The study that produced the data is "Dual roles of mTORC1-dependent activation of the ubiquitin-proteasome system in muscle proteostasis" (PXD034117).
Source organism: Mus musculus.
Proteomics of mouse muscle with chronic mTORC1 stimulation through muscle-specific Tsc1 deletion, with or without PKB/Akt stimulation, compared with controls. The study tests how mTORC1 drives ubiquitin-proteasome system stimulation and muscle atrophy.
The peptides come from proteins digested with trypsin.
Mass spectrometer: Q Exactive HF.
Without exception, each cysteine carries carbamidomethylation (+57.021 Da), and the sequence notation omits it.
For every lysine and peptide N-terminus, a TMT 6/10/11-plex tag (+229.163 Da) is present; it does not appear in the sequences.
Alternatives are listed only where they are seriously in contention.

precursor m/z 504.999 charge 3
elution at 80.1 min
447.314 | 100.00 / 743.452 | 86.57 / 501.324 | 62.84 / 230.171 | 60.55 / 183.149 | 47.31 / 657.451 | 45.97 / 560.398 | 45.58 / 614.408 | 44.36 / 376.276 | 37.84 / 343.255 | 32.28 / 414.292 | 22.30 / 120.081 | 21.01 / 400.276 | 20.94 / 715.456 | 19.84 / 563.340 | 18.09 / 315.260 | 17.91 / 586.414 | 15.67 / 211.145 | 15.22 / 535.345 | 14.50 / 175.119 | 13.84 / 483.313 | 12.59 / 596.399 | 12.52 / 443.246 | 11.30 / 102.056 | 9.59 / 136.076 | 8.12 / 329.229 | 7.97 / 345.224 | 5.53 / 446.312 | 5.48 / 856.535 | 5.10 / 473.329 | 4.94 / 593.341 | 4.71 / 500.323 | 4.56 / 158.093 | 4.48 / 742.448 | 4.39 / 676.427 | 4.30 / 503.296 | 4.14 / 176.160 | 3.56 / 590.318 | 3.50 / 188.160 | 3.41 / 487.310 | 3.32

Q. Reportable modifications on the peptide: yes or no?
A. No, nothing to report.

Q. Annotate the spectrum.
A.
ion	m/z
y1	376.276
y2	447.314
y3	560.398
y4	657.451
y4(2+)	329.229
b1	343.255
b2	414.292
b3	501.324
b4	614.408
b5	743.452
b6	856.535
b3-H2O	483.313
b4-H2O	596.399
a1	315.260
a3	473.329
a4	586.414
a5	715.456
internal IP-CO	183.149
internal IP	211.145
immonium E	102.056
cleaved tag	230.171

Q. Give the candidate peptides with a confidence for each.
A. IASLEIPLAK (very high, 99%)

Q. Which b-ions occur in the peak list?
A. b1, b2, b3, b4, b5 and b6.

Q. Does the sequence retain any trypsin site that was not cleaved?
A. None.

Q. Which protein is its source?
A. Titin (Ttn, A2ASS6), residues 4586 to 4595.